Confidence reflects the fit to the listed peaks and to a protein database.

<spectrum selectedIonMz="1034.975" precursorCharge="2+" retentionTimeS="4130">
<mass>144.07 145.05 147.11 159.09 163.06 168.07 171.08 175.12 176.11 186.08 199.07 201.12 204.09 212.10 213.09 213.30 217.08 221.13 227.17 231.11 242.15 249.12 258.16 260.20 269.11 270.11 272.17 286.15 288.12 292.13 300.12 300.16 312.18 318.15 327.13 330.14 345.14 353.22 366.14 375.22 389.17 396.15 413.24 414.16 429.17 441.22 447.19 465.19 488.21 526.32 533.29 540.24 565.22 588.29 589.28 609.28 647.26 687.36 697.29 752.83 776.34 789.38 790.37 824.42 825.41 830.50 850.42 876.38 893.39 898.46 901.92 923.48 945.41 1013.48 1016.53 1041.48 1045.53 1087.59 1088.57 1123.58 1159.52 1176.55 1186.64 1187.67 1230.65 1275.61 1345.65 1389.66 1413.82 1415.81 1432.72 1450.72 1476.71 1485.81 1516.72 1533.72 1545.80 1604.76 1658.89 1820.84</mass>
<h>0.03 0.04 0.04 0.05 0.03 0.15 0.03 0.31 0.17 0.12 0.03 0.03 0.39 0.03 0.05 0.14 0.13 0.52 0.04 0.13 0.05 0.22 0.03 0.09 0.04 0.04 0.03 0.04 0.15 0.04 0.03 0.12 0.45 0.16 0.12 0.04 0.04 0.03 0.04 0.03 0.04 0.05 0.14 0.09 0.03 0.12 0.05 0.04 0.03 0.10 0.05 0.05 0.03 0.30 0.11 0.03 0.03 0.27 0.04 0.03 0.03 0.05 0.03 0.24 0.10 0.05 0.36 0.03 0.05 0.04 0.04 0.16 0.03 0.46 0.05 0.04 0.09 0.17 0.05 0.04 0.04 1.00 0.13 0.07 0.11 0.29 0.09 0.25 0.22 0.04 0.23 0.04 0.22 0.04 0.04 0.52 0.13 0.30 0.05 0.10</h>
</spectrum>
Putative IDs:
1. FTSEAGSNVYYYVFEHR: very strong
PTMs: none; Formula: C96H129N23O29; Calculated monoisotopic mass: 2067.9327 Da; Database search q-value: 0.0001; Protein: Carboxylic ester hydrolase (DPMN_140270, A0A9D4G7A5); Organism: Dreissena polymorpha; Stretches of unproven order: F1-T2, S3-E4
Marked peaks: 175.12: y1+, 199.07: internal-SE-H2O, 217.08: internal-SE, 221.13: a2+, 231.11: b2-H2O+, 249.12: b2+, 270.11: internal-SEA-H2O, 288.12: internal-SEA, 312.18: y2+, 318.15: b3-H2O+, 330.14: internal-AGSN, 389.17: internal-TSEA, 441.22: y3+, 447.19: b4-H2O+, 465.19: b4+, 588.29: y4+, 687.36: y5+, 850.42: y6+, 876.38: b9-NH3+, 893.39: b9+, 901.92: y15-H2O++, 1013.48: y7+, 1159.52: y8-NH3+, 1176.55: y8+, 1275.61: y9+, 1389.66: y10+, 1476.71: y11+, 1533.72: y12+, 1604.76: y13+, 1820.84: y15+

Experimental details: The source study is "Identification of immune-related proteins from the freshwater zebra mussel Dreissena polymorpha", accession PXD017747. The sample was taken from Dreissena polymorpha. The peptides come from proteins digested with trypsin. Data acquired on Q Exactive HF.